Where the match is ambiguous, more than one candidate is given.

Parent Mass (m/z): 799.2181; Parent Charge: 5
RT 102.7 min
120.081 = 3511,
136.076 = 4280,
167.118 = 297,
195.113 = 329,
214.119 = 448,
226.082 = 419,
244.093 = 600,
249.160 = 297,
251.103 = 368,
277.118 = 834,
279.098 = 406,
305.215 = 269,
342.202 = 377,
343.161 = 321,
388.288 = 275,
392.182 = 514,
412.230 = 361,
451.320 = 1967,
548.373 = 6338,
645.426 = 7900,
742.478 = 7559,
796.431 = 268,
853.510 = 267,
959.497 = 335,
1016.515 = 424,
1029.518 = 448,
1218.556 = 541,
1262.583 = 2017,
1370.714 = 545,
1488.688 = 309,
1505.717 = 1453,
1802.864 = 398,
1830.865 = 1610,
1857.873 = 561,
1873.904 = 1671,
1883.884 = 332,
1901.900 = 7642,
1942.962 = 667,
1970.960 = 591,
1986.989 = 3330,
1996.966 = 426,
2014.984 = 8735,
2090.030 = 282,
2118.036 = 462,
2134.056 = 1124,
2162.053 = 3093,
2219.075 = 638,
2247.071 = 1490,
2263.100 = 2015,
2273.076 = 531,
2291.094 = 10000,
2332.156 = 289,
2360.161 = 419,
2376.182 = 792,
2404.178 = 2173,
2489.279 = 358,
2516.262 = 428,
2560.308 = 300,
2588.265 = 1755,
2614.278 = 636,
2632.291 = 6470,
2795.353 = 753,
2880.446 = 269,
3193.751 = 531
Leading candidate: TPGRPLSSYGMDSRPPMAIFELLDYIVNEPPPK(+304.21) 99%
Elemental formula: C175[13C]7H284N42[15N]2O52S2 | Theoretical neutral mass: 3991.0548 Da | Matched intensity: 89% | Bonds covered: 18 of 32 | Organism: Rattus norvegicus
Assigned peaks: 120.08 (Imm-F), 136.08 (Imm-Y), 167.12 (int(PP-CO)), 195.11 (int(PP)), 214.12 (int(VN)), 226.08 (int(NE-H2O)), 244.09 (int(NE)), 251.10 (int(SY)), 277.12 (int(FE)), 279.10 (int(DY)), 305.22 (cleaved tag), 342.20 (int(LLD)), 343.16 (int(VNE)), 392.18 (int(LDY)), 412.23 (b4), 451.32 (y1), 548.37 (y2), 645.43 (y3), 742.48 (y4), 796.43 (b8), 853.51 (y5-H2O), 959.50 (b9), 1016.52 (b10), 1262.58 (b12), 1488.69 (b14-NH3), 1505.72 (b14), 1802.86 (a17), 1830.87 (b17), 1873.90 (a18), 1883.88 (b18-H2O), 1901.90 (b18), 1986.99 (a19), 1996.97 (b19-H2O), 2014.98 (b19), 2134.06 (a20), 2162.05 (b20), 2263.10 (a21), 2273.08 (b21-H2O), 2291.09 (b21), 2376.18 (a22), 2404.18 (b22), 2614.28 (b24-H2O), 2632.29 (b24), 2795.35 (b25)

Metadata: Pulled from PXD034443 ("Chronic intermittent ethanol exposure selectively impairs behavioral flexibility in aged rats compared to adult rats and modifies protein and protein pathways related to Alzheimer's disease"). Origin (species): Rattus norvegicus. Sample details: material: hippocampus; time: young adult (8 weeks old at start); tmt mix: ethanol gavage and water gavage rats; fraction: 14. Enzymatic digestion was performed using trypsin. Acquisition instrument: Q Exactive HF.